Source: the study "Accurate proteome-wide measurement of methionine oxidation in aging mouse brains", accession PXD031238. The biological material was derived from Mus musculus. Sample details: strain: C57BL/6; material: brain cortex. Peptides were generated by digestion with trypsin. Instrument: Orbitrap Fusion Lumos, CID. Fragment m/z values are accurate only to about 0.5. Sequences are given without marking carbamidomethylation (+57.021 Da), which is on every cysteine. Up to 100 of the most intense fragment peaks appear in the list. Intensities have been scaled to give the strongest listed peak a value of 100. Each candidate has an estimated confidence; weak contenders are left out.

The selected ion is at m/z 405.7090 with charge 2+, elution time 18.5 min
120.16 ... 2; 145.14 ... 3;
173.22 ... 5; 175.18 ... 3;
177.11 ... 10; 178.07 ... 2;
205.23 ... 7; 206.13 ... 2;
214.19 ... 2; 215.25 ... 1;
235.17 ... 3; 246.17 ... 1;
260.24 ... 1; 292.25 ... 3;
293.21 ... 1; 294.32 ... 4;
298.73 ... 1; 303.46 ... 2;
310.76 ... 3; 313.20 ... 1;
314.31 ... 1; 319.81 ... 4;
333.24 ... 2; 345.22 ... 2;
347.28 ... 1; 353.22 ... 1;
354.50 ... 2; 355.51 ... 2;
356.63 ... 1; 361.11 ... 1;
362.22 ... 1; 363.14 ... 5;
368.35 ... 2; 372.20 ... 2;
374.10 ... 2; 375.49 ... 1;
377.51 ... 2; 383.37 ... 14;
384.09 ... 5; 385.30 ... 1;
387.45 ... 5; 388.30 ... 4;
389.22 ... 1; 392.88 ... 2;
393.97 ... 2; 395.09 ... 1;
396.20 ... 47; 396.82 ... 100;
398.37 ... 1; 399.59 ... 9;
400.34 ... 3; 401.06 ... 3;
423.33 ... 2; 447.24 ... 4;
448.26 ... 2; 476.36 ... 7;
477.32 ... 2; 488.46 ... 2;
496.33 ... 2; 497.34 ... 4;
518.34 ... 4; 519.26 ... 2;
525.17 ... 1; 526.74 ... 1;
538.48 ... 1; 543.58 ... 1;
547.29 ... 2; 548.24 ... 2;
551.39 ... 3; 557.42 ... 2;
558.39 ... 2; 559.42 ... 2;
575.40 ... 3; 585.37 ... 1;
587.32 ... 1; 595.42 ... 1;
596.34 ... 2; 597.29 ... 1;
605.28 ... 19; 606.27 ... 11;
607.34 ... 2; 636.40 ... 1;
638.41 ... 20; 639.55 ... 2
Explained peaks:
  175.18 y1
  423.33 y3
  551.39 y4
  638.41 y5
  173.22 b2
  518.34 b5-NH3
  145.14 a2
  396.82 precursor-H2O 2+
  120.16 imm F
  639.55 y5 13C
Top candidate: TASQFTR
ID confidence: 90%
Modifications: none
Molecular formula: C34H55N11O12
Theoretical neutral mass: 809.4032 Da
Matched intensity: 36%
Bonds covered: 4 of 6
Taxon: Mus musculus
Precursor neutral mass: 809.403 Da
Order not fixed by the main ion series: T1-A2, F5-T6